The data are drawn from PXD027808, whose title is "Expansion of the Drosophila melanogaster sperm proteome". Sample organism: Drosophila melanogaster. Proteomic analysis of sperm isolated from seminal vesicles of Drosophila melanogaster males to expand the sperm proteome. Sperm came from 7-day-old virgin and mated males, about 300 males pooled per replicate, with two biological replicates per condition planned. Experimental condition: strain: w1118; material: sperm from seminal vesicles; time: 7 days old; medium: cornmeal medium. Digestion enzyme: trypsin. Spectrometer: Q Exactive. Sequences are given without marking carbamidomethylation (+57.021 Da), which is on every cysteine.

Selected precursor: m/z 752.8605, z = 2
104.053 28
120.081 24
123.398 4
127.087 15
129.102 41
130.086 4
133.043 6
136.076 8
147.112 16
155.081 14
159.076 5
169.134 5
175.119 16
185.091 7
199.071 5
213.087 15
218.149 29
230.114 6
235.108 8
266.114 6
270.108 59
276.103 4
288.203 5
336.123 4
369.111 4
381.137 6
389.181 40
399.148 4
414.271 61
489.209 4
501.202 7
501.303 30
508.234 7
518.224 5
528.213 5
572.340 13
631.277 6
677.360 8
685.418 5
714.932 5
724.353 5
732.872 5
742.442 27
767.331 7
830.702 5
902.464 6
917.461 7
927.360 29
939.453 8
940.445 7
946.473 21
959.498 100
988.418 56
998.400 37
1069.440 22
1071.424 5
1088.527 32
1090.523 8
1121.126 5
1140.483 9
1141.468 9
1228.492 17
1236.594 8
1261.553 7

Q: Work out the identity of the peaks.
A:
y10+	959.498
y4+	414.271
b3+	270.108
y1-H2O+	129.102
y11+	1088.527
y5+	501.303
y2+	218.149
y8+	742.442
imm. F	120.081
y1+	147.112
a2+	127.087
PD internal	213.087
b2+	155.081
y6+	572.340
SP internal	185.091
y9+	902.464
imm. C(cam)	133.043
y7+	685.418
y14++	724.353
AS internal	159.076
b5-H2O+	528.213
y1-NH3+	130.086

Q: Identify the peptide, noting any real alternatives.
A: GPDFEGCGLASPVAK, near certain
Further peaks fit a co-eluting peptide: GSMSAAACCVAMMR, charge 2, m/z 751.80; its peaks: y1+ 175.119, b3+ 276.103, y4+ 508.234, y6+ 767.331, y7+ 927.360, y8+ 998.400, y9+ 1069.440, y10+ 1140.483